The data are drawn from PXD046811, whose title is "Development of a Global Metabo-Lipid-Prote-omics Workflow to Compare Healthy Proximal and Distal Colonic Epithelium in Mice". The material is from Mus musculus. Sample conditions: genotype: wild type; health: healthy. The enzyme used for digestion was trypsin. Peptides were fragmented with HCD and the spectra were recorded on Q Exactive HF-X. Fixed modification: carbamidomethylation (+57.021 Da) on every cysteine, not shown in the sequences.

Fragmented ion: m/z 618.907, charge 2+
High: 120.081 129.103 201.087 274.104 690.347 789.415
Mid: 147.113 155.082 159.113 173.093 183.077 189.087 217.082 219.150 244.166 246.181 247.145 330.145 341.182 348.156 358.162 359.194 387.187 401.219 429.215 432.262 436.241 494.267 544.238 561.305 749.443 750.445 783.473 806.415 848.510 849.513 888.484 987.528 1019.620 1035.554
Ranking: no peptide assigned
Some peaks fit a peptide that may have been co-isolated: EAFVVEEWVK [z=2] - y1 (147.11) | b2 (201.09) | y2 (246.18) | b3 (348.16) | y3 (432.26) | y4 (561.31) | y5 (690.35) | y6 (789.42) | y7 (888.48) | y8 (1035.55)